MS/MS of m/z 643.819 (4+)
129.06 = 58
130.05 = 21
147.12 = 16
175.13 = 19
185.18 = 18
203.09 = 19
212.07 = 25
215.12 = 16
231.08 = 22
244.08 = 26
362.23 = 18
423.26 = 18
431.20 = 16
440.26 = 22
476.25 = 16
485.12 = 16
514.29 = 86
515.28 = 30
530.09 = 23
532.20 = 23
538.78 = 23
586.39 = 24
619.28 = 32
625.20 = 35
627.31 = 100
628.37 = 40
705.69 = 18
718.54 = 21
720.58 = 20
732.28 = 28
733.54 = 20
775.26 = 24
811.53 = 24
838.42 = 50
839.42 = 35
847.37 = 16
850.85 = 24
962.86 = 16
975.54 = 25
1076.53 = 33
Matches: {"IREDLPNLDATEETDQISTHFK": "99%"}
Monoisotopic mass: 2571.2453 Da | Cleavages seen: 12 of 21 | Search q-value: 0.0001 | Protein: Vacuolar protein sorting-associated protein 35 (vps35.S, Q5FWV1) | Protein's organism: Xenopus laevis | Measured neutral mass: 2571.247 Da
Interpreted peaks: y_1-18 = 129.06; y_1 = 147.12; y_3 = 431.20; b_8^2 = 476.25; b_4 = 514.29; y_4 = 532.20; y_9^2 = 538.78; y_5 = 619.28; b_5 = 627.31; b_5 13C = 628.37; y_12^2 = 718.54; y_6 = 732.28; y_14^2 = 811.53; b_7 = 838.42; y_8 = 975.54; y_9 = 1076.53

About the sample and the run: The sample analysed here came from Xenopus laevis. Sample details: material: egg extract; extract: biotinylated H3.3 N-terminal tail peptide pull-down, streptavidin beads. The enzyme used for digestion was trypsin. MS2 spectra: HCD, acquired on Orbitrap Fusion. Low-resolution MS/MS; allow 0.5 m/z on fragment masses.